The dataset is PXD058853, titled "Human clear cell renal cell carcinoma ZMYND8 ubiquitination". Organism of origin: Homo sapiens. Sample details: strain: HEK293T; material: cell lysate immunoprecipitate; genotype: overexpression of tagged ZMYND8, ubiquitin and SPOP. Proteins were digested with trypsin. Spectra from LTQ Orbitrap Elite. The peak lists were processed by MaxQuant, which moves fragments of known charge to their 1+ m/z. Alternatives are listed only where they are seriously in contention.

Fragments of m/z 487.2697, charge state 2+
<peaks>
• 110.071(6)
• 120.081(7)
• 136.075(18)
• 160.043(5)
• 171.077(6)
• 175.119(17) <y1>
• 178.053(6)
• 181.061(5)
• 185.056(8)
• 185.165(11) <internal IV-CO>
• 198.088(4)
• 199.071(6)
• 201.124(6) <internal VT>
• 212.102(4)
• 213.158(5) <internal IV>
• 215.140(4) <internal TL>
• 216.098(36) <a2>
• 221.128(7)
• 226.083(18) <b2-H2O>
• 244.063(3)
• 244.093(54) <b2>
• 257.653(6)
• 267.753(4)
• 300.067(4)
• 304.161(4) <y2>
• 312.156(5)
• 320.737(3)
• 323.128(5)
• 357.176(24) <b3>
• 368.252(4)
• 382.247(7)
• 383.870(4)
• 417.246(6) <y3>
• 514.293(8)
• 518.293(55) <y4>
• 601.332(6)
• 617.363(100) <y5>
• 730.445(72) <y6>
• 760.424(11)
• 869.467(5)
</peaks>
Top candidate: NEIVTLER
Reliability: 50%
Competing matches: NEIVTIER, 50%
The sequence fits with Ile and with Leu.
Observed mass: 972.525 Da